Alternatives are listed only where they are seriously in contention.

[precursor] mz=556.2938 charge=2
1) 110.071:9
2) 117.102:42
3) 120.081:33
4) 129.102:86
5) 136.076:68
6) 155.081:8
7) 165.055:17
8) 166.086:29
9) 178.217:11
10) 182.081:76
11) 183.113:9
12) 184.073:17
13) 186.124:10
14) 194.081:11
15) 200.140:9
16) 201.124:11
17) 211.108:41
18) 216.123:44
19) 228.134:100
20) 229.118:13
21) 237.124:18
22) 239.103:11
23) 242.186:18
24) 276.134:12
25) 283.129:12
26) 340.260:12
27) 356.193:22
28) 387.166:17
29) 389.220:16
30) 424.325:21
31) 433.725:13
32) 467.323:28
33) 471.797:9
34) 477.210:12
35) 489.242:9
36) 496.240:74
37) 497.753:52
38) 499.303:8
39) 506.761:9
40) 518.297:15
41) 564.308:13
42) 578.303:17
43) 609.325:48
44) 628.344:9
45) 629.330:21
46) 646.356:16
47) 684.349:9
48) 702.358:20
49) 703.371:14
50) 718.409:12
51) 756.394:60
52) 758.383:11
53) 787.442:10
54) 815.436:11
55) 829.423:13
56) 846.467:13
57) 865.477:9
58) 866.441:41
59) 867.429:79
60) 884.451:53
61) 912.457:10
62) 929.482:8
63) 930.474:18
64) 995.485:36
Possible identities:
* VQQFLKEGY: 0.99
Formula: C52H78N12O15 | Theoretical neutral mass: 1110.5710 Da | Bonds covered: 7 of 8 | Protein match: WASH complex subunit 5 (WASHC5, Q12768) | Residues: 341-349 | Taxon: Homo sapiens
Peak identities:
1) 110.071:9 "unassigned"
2) 117.102:42 "unassigned"
3) 120.081:33 "imm(F)"
4) 129.102:86 "unassigned"
5) 136.076:68 "imm(Y)"
6) 155.081:8 "unassigned"
7) 165.055:17 "unassigned"
8) 166.086:29 "unassigned"
9) 178.217:11 "unassigned"
10) 182.081:76 "y1"
11) 183.113:9 "unassigned"
12) 184.073:17 "unassigned"
13) 186.124:10 "unassigned"
14) 194.081:11 "unassigned"
15) 200.140:9 "a2"
16) 201.124:11 "unassigned"
17) 211.108:41 "b2-NH3"
18) 216.123:44 "unassigned"
19) 228.134:100 "b2"
20) 229.118:13 "unassigned"
21) 237.124:18 "unassigned"
22) 239.103:11 "y2"
23) 242.186:18 "int(LK)"
24) 276.134:12 "int(QF)"
25) 283.129:12 "unassigned"
26) 340.260:12 "unassigned"
27) 356.193:22 "b3"
28) 387.166:17 "unassigned"
29) 389.220:16 "int(QFL)"
30) 424.325:21 "unassigned"
31) 433.725:13 "y7-H2O(2+)"
32) 467.323:28 "unassigned"
33) 471.797:9 "unassigned"
34) 477.210:12 "unassigned"
35) 489.242:9 "unassigned"
36) 496.240:74 "y4"
37) 497.753:52 "y8-H2O(2+)"
38) 499.303:8 "unassigned"
39) 506.761:9 "y8(2+)"
40) 518.297:15 "int(FLKE)"
41) 564.308:13 "unassigned"
42) 578.303:17 "unassigned"
43) 609.325:48 "y5"
44) 628.344:9 "unassigned"
45) 629.330:21 "unassigned"
46) 646.356:16 "unassigned"
47) 684.349:9 "unassigned"
48) 702.358:20 "unassigned"
49) 703.371:14 "unassigned"
50) 718.409:12 "unassigned"
51) 756.394:60 "y6"
52) 758.383:11 "unassigned"
53) 787.442:10 "unassigned"
54) 815.436:11 "unassigned"
55) 829.423:13 "unassigned"
56) 846.467:13 "unassigned"
57) 865.477:9 "unassigned"
58) 866.441:41 "y7-H2O"
59) 867.429:79 "y7-NH3"
60) 884.451:53 "y7"
61) 912.457:10 "unassigned"
62) 929.482:8 "unassigned"
63) 930.474:18 "unassigned"
64) 995.485:36 "y8-NH3"

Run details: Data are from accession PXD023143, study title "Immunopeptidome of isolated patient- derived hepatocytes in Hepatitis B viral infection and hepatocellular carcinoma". Sample from Homo sapiens. These are peptides measured without any protease digest. Fragmentation: HCD; instrument: Orbitrap Fusion Lumos.